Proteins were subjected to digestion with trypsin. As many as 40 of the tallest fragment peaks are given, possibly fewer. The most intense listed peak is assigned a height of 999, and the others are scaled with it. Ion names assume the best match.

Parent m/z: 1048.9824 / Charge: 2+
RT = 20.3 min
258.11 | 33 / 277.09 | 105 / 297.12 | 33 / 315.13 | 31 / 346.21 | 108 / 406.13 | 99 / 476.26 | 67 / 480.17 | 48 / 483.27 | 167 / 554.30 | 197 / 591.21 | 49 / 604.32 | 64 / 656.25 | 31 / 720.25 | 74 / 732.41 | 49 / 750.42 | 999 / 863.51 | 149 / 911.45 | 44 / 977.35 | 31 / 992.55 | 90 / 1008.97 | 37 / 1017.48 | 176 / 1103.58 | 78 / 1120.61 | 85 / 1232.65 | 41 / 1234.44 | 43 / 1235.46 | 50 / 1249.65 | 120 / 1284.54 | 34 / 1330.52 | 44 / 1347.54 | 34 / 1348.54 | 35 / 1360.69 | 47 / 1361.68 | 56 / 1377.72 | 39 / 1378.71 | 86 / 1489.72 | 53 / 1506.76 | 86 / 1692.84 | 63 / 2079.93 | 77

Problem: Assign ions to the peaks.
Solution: 750.42 [y7+], 554.30 [y5+], 483.27 [y4+], 863.51 [y8+], 1249.65 [y11+], 346.21 [y3+], 277.09 [b2+], 406.13 [b3+], 992.55 [y9+], 1506.76 [y13+], 1120.61 [y10+], 1103.58 [y10-NH3+], 720.25 [b6+], 476.26 [internal-PVAHA], 604.32 [internal-PVAHAQ], 591.21 [b5+], 1360.69 [y12-NH3+], 1330.52 [b11-NH3+], 1377.72 [y12+], 1348.54 [b11+ M+1], 1347.54 [b11+], 258.11 [internal-QE], 297.12 [internal-EGQ-H2O], 315.13 [internal-EGQ], 977.35 [b8+], 656.25 [b6-CH4SO+]

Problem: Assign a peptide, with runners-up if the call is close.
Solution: M[+15.9949]EEGQEQEQEIPVAHAQK [very strong]

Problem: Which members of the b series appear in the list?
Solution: b2, b3, b5, b6, b8 and b11.